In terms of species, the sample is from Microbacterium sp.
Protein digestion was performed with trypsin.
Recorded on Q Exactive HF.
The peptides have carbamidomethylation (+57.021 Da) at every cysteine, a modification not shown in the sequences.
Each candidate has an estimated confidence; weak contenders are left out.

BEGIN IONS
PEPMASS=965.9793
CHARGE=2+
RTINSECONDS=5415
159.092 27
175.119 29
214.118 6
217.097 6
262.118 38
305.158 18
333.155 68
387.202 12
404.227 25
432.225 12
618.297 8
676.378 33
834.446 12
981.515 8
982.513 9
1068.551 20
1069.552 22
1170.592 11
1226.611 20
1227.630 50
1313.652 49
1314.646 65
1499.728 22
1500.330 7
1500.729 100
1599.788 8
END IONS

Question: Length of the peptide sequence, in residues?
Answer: 19 amino acid residues.

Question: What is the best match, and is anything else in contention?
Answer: GGFAVWSGTSFSAPYVAAR, 99%

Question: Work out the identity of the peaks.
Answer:
m/z 175.119: y1
m/z 676.378: y6
m/z 834.446: y8
m/z 981.515: y9
m/z 1068.551: y10
m/z 1226.611: y12
m/z 1313.652: y13
m/z 1499.728: y14
m/z 262.118: b3
m/z 333.155: b4
m/z 432.225: b5
m/z 618.297: b6
m/z 305.158: a4
m/z 404.227: a5
m/z 159.092: Imm-W
m/z 982.513: y9 iso1
m/z 1069.552: y10 iso1
m/z 1314.646: y13 iso1

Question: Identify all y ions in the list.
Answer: y1, y6, y8, y9, y10, y12, y13 and y14.

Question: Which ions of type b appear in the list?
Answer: b3, b4, b5 and b6.

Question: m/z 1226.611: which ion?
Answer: m/z 1226.611: y12, the last 12 residues (GTSFSAPYVAAR), charge 1+.

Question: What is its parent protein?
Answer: S8/S53 family peptidase (PWF71_00620, A0AAJ6ANI8, Microbacterium maritypicum), residues 469 to 487 (not unique: other genes encoding it, 3).